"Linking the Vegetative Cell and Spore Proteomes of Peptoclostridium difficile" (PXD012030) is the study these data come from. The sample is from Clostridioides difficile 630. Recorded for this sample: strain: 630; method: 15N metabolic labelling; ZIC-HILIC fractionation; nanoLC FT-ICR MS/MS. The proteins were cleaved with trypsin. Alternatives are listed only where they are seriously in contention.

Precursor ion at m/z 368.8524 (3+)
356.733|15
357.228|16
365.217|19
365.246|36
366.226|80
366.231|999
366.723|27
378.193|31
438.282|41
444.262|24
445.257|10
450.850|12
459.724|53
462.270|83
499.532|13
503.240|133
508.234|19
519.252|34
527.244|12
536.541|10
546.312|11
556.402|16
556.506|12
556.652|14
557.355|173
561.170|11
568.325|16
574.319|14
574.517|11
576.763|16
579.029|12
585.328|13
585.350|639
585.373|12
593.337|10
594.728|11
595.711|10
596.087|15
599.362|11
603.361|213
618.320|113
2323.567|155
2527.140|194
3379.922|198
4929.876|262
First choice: VSYHVENTR (fairly confident)
PTMs: none
Precursor mass error: -0.5 ppm
Bonds covered: 5 of 8
From protein: DNA-directed RNA polymerase subunit alpha (rpoA, Q18CI5)
Protein positions: 176-184
Taxon: Clostridioides difficile
Precursor neutral mass: 1103.535 Da
Explained peaks: 503.240 is y8²⁺, 618.320 is y5, 459.724 is y7²⁺, 519.252 is y4, 378.193 is y6²⁺